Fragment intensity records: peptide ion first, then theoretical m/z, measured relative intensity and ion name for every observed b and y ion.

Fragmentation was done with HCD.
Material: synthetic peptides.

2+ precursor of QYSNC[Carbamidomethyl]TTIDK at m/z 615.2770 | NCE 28
• 147.11/379 (y1)
• 262.14/875 (y2)
• 292.13/164 (b2)
• 369.18/32 (y6++)
• 375.22/278 (y3)
• 379.16/74 (b3)
• 426.20/74 (y7++)
• 469.72/164 (y8++)
• 476.27/410 (y4)
• 493.20/74 (b4)
• 551.25/130 (y9++)
• 577.32/436 (y5)
• 737.35/670 (y6)
• 851.39/307 (y7)
• 938.42/999 (y8)
• 1083.44/58 (b9)
• 1101.49/188 (y9)

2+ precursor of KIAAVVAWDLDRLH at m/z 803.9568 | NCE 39
• 156.08/999 (y1)
• 242.19/46 (b2)
• 269.16/117 (y2)
• 313.22/104 (b3)
• 384.26/96 (b4)
• 425.26/350 (y3)
• 483.33/83 (b5)
• 540.29/20 (y4)
• 582.40/17 (b6)
• 653.37/380 (y5)
• 768.40/100 (y6)
• 954.48/158 (y7)
• 1025.52/296 (y8)
• 1124.58/298 (y9)
• 1182.65/26 (b11)
• 1223.65/127 (y10)
• 1294.69/113 (y11)
• 1365.73/183 (y12)
• 1478.81/51 (y13)

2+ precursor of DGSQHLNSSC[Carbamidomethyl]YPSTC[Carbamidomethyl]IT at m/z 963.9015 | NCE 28
• 120.07/20 (y1)
• 233.15/99 (y2)
• 393.18/171 (y3)
• 494.23/65 (y4)
• 525.21/66 (b5)
• 543.72/41 (b10++)
• 625.25/97 (b11++)
• 638.29/191 (b6)
• 673.78/142 (b12++)
• 678.31/872 (y6)
• 717.29/147 (b13++)
• 752.33/146 (b7)
• 767.82/40 (b14++)
• 839.36/141 (b8)
• 841.38/117 (y7)
• 847.83/83 (b15++)
• 926.40/83 (b9)
• 1086.43/256 (b10)
• 1249.49/999 (b11)
• 1433.58/59 (b13)

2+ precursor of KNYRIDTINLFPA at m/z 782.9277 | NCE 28
• 187.11/999 (y2)
• 334.18/152 (y3)
• 446.24/8 (b7++)
• 502.78/20 (b8++)
• 559.80/276 (b9++)
• 562.31/18 (b4)
• 580.33/6 (y10++)
• 616.34/557 (b10++)
• 675.39/13 (b5)
• 689.88/517 (b11++)
• 738.40/40 (b12++)
• 790.42/45 (b6)
• 891.47/15 (b7)
• 1004.55/43 (b8)
• 1118.60/62 (b9)
• 1231.68/136 (b10)
• 1378.75/500 (b11)

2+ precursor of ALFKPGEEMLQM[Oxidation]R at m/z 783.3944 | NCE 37
• 175.12/261 (y1)
• 185.13/770 (b2)
• 332.20/112 (b3)
• 450.21/38 (y3)
• 553.75/180 (y9++)
• 557.34/51 (b5)
• 563.30/35 (y4)
• 617.80/142 (y10++)
• 694.34/81 (y5)
• 823.38/102 (y6)
• 952.42/32 (y7)
• 1009.44/212 (y8)
• 1106.50/999 (y9)
• 1234.59/47 (y10)

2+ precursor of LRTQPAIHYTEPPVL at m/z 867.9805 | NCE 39
• 132.10/12 (y1)
• 231.17/73 (y2)
• 270.19/42 (b2)
• 328.22/402 (y3)
• 371.24/36 (b3)
• 390.74/24 (b7++)
• 425.28/999 (y4)
• 459.27/315 (b8++)
• 499.30/112 (b4)
• 540.80/70 (b9++)
• 554.32/13 (y5)
• 591.32/57 (b10++)
• 596.35/16 (b5)
• 655.85/39 (b11++)
• 667.39/224 (b6)
• 704.37/44 (b12++)
• 780.47/627 (b7)
• 917.53/201 (b8)
• 1080.59/67 (b9)
• 1181.64/34 (b10)
• 1310.69/184 (b11)

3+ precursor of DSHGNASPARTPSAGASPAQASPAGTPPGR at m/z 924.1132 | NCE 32
• 175.12/34 (y1)
• 232.14/23 (y2)
• 329.19/64 (y3)
• 340.13/268 (b3)
• 376.71/93 (y8++)
• 397.15/154 (b4)
• 420.22/22 (y9++)
• 426.25/533 (y4)
• 497.23/48 (b10++)
• 511.19/161 (b5)
• 519.77/28 (y11++)
• 527.29/64 (y5)
• 547.75/37 (b11++)
• 582.23/176 (b6)
• 584.32/119 (y6)
• 596.28/24 (b12++)
• 603.81/228 (y13++)
• 639.79/23 (b13++)
• 647.33/73 (y14++)
• 655.35/75 (y7)
• 669.26/140 (b7)
• 675.31/36 (b14++)
• 703.82/163 (b15++)
• 739.34/214 (b16++)
• 752.40/999 (y8)
• 782.86/414 (b17++)
• 831.38/69 (b18++)
• 838.92/23 (y19++)
• 839.44/625 (y9)
• 866.90/160 (b19++)
• 910.47/491 (y10)
• 930.93/197 (b20++)
• 966.45/184 (b21++)
• 993.45/45 (b10)
• 1009.97/107 (b22++)
• 1038.53/240 (y11)
• 1051.54/290 (y23++)
• 1094.50/83 (b11)
• 1095.06/288 (y24++)
• 1109.57/116 (y12)
• 1130.58/149 (y25++)
• 1187.60/136 (y26++)
• 1206.62/510 (y13)
• 1216.11/476 (y27++)
• 1293.65/117 (y14)
• 1349.62/51 (b14)
• 1421.71/44 (y16)
• 1477.68/114 (b16)
• 1564.71/184 (b17)
• 1676.84/28 (y19)

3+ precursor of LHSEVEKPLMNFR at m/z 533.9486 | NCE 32
• 175.12/61 (y1)
• 251.15/687 (b2)
• 322.19/30 (y2)
• 338.18/116 (b3)
• 389.21/484 (y6++)
• 412.22/7 (b7++)
• 436.23/95 (y3)
• 460.75/32 (b8++)
• 467.22/111 (b4)
• 517.29/9 (b9++)
• 517.78/19 (y8++)
• 566.29/97 (b5)
• 567.27/387 (y4)
• 631.83/60 (y10++)
• 675.35/463 (y11++)
• 680.35/278 (y5)
• 695.34/107 (b6)
• 743.88/48 (y12++)
• 777.41/999 (y6)
• 823.43/26 (b7)
• 905.50/83 (y7)
• 1034.55/69 (y8)
• 1133.61/18 (y9)
• 1262.66/7 (y10)

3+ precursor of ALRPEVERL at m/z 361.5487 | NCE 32
• 132.10/68 (y1)
• 171.12/23 (b3++)
• 185.13/33 (b2)
• 284.17/22 (b5++)
• 288.20/88 (y2)
• 341.23/117 (b3)
• 371.71/78 (y6++)
• 417.25/219 (y3)
• 449.76/999 (y7++)
• 506.30/489 (y8++)
• 516.31/178 (y4)
• 567.32/161 (b5)
• 645.36/82 (y5)
• 742.41/337 (y6)

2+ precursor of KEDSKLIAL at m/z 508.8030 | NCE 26
• 132.10/302 (y1)
• 203.14/938 (y2)
• 258.14/68 (b2)
• 316.22/90 (y3)
• 351.20/96 (b6++)
• 373.17/155 (b3)
• 407.74/569 (b7++)
• 443.26/999 (b8++)
• 460.20/95 (b4)
• 557.40/38 (y5)
• 588.30/249 (b5)
• 644.43/157 (y6)
• 701.38/456 (b6)
• 759.46/408 (y7)
• 814.47/859 (b7)
• 885.50/211 (b8)
• 888.50/592 (y8)

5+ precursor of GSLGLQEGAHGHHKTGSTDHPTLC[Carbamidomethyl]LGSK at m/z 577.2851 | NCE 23
• 145.06/164 (b2)
• 147.11/30 (y1)
• 258.14/50 (b3)
• 315.17/127 (b4)
• 438.24/170 (y8++)
• 506.77/98 (y9++)
• 552.27/42 (b17+++)
• 564.28/167 (y10++)
• 564.28/167 (y5)
• 572.78/267 (b12++)
• 580.29/58 (y16+++)
• 614.80/347 (y11++)
• 624.30/123 (b19+++)
• 625.98/66 (y17+++)
• 641.31/70 (b13++)
• 658.32/122 (y12++)
• 685.35/999 (b7)
• 690.67/462 (y19+++)
• 702.34/53 (b21+++)
• 733.36/80 (y21+++)
• 737.35/84 (y14++)
• 776.37/107 (y22+++)